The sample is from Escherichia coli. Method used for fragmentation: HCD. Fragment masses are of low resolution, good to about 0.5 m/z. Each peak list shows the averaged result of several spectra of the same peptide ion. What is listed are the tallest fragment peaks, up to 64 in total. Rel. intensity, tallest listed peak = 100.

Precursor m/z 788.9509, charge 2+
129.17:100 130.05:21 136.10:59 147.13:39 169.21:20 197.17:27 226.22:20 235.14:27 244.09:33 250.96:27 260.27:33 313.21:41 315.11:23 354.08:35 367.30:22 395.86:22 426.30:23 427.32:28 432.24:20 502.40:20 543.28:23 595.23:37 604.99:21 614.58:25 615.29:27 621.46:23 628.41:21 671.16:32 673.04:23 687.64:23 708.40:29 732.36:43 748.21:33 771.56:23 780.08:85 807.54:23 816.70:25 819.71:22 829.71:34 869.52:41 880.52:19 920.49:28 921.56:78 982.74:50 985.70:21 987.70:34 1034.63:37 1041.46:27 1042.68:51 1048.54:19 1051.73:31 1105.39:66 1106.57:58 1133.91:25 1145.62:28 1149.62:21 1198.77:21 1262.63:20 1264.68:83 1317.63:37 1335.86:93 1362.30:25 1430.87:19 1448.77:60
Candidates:
  KLADDINVLYTAIK [99%]
Mods: none | Theoretical neutral mass: 1575.8872 Da | Share of listed intensity explained: 46% | Bond coverage: 12 of 13 | Protein match: Putative inorganic phosphate export protein YjbB (yjbB, P0AF43) | Taxon: Escherichia coli | Order taken from the database: T11-A12
Fragment ions: 129.17 (y_1-H2O); 1335.86 (y_12); 780.08 (prec-H2O++); 1264.68 (y_11); 921.56 (y_8); 1448.77 (y_13); 136.10 (Y immonium); 313.21 (b_3); 869.52 (b_8); 147.13 (y_1); 1317.63 (b_12); 595.23 (y_5); 1034.63 (y_9); 260.27 (y_2); 708.40 (y_6); 1145.62 (b_10); 807.54 (y_7); 543.28 (b_5); 1149.62 (y_10); 628.41 (a_6); 432.24 (y_4); 1430.87 (b_13)